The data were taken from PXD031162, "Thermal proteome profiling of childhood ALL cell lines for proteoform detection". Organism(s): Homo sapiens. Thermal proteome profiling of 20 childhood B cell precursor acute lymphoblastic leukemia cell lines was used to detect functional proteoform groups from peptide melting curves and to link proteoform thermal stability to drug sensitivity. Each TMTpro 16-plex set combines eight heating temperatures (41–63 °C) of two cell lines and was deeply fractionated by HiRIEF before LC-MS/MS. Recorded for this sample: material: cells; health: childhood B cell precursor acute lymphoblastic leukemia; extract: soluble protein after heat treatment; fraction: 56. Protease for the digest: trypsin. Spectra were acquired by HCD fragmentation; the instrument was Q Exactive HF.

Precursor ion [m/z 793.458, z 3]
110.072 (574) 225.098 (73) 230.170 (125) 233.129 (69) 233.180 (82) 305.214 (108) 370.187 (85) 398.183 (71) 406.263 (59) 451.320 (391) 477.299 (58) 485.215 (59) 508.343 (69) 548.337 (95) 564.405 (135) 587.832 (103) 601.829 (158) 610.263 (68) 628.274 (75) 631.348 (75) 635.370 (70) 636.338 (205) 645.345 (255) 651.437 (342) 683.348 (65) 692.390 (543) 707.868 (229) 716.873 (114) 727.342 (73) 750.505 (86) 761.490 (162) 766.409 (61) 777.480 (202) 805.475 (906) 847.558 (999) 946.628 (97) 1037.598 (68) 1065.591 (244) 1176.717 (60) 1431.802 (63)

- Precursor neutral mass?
  Taking the proton mass 1.00728 off the m/z and then multiplying by 3 gives 2377.352 Da.

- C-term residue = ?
  Lysine [K].

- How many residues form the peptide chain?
  17 residues.

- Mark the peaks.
  y(1) = 451.320, y(2) = 564.405, y(3) = 651.437, y(4) = 750.505, y(5) = 847.558, y(6) = 946.628, y(8) = 1176.717, b(1) = 406.263, b(2) = 477.299, b(3) = 548.337, b(4) = 635.370, b(5) = 692.390, b(6) = 805.475, b(8) = 1065.591, b(9)^2 = 601.829, b(10)^2 = 645.345, b(11)^2 = 716.873, b(12)^2 = 766.409, b(10)-18^2 = 636.338, b(11)-18^2 = 707.868, a(6) = 777.480, a(8) = 1037.598, int. HS = 225.098, int. PYH = 398.183, int. PYHS = 485.215, int. PYHSE(me) = 628.274, int. PYHSE(me)V = 727.342, imm H = 110.072, tag ion = 305.214

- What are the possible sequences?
  (tmtpro)-TAASGIPYHSE(me)VPVSLK(tmtpro)
Assignment confidence: 90%

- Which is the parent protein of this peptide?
  Spectrin beta chain, non-erythrocytic 1 (SPTBN1, Q01082), residues 2242 to 2258.

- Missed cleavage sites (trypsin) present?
  No missed sites.